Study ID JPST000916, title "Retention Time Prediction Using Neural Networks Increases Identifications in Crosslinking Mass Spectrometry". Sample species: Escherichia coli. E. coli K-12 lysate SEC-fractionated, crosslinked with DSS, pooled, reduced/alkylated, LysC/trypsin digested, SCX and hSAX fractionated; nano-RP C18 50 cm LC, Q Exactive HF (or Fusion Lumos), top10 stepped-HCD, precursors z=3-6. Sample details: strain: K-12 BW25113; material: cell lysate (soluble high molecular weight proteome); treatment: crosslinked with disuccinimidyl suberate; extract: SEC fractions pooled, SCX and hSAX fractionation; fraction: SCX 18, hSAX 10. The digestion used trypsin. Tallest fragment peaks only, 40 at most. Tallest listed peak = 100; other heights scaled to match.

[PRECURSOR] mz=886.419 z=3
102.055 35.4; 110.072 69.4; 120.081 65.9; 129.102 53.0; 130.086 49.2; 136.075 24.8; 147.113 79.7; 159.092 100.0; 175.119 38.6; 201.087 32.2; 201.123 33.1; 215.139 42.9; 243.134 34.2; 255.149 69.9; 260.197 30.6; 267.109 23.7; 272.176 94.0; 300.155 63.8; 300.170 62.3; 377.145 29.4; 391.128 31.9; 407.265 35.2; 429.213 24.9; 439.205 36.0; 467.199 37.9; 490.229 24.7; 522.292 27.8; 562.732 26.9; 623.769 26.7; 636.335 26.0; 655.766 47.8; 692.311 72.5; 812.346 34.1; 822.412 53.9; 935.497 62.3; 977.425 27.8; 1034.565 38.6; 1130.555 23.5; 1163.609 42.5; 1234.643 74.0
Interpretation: ANSGHPGAPMGM[+15.9949]ADIAEVLWNDFLK (confidence 0.95)
Calculated mass: 2656.2414 Da | Backbone bonds with an ion: 15 of 24 | Protein match: Transketolase 2 (tktB, P33570) | Species: Escherichia coli | Measured neutral mass: 2656.235 Da | Stretches of unproven order: A1-H5, P6-A8, P9-G11, A13-D14
Peak annotations:
Imm-E 102.055
Imm-H 110.072
Imm-F 120.081
y1-H2O 129.102
y1-NH3 130.086
y1 147.113
Imm-W 159.092
internal-AE 201.087
y2 260.197
internal-LW-CO 272.176
internal-ADI 300.155
internal-LW 300.170
internal-NDF 377.145
internal-GM[+15.9949]AD 391.128
y3 407.265
a5 439.205
b5 467.199
internal-NDFL 490.229
y4 522.292
b12++ 562.732
y5 636.335
b14++ 655.766
b8 692.311
b17++ 812.346
y6 822.412
y7 935.497
b11 977.425
y8 1034.565
y9 1163.609
y10 1234.643